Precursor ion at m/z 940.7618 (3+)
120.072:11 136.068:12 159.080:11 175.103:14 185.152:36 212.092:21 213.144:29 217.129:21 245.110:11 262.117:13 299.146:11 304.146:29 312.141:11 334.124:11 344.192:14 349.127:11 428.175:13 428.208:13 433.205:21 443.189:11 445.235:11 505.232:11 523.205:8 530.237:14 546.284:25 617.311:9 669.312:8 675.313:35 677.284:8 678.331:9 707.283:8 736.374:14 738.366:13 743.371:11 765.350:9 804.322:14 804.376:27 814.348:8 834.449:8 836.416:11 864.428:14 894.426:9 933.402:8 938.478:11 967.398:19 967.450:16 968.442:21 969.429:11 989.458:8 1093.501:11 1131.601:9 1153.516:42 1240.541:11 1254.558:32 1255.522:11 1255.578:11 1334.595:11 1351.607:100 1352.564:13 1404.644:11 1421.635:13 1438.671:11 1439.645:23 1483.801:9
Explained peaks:
344.19 → b3
433.21 → y3
546.28 → y4
675.31 → y5
677.28 → internal PTWYE
804.38 → y6
836.42 → b7
933.40 → y15-H2O^2
967.45 → y7
1153.52 → y8
1254.56 → y9
1255.58 → y9 isotope
1334.60 → y10-NH3
1351.61 → y10
1421.64 → y11-NH3
1438.67 → y11
Peptide: LVMLESYTPNFSSPTWYEELEER
Conf.: very strong
Monoisotopic mass: 2819.3000 Da
Mass error: -12.9 ppm
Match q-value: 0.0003
Protein match: 1-acyl-sn-glycerol-3-phosphate acyltransferase (A0A6F8EHJ9)
Location: 197-219
Precursor neutral mass: 2819.264 Da

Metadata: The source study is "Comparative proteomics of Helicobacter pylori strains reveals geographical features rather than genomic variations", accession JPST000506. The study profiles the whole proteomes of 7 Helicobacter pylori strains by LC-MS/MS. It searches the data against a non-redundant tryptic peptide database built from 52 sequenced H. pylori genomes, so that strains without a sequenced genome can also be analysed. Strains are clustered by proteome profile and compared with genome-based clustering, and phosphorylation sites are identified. Protein digestion was performed with trypsin.